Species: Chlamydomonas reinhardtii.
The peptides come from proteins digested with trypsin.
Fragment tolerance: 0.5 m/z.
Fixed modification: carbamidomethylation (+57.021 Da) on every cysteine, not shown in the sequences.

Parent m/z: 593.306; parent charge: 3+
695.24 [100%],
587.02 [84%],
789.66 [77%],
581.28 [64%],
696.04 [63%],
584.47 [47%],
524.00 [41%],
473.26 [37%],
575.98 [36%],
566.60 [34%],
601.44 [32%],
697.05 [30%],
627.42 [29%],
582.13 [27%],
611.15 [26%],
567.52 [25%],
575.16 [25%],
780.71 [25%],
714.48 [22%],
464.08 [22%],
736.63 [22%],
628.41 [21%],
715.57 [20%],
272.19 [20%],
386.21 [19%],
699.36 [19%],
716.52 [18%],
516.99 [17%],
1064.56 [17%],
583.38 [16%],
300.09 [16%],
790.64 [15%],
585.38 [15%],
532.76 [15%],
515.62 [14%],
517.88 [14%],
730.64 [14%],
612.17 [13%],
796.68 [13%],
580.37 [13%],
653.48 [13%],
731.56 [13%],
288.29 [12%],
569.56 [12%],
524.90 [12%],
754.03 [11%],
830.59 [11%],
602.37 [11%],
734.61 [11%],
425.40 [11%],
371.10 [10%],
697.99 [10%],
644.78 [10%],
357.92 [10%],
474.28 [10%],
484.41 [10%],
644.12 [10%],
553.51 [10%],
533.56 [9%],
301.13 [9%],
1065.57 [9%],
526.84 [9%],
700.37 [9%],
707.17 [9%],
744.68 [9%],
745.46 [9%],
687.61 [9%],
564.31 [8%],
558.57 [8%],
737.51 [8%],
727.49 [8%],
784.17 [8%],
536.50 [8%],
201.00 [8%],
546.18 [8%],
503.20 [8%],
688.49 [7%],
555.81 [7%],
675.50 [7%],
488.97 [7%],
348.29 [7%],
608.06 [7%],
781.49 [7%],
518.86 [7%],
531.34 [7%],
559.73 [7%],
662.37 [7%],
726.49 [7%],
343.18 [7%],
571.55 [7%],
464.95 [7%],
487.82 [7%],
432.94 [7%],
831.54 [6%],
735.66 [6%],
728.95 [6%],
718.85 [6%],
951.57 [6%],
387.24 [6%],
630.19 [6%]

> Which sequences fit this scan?
1. SLFSEGQTTLLQSNPR | 99%

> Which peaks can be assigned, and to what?
b2 = 201.00 | y2 = 272.19 | b3 = 348.29 | y3 = 386.21 | y3 isotope = 387.24 | y4 = 473.26 | y4 isotope = 474.28 | b10-18^2 = 524.00 | b10^2 = 532.76 | b5-18 = 546.18 | b5 = 564.31 | y5 = 601.44 | y5 isotope = 602.37 | y11^2 = 608.06 | b12^2 = 653.48 | y6 = 714.48 | b14^2 = 754.03 | y14^2 = 789.66 | b9 = 951.57 | b10 = 1064.56 | b10 isotope = 1065.57

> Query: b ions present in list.
b2, b3, b5, b9, b10, b12 and b14.

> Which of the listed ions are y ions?
y2, y3, y4, y5, y6, y11 and y14.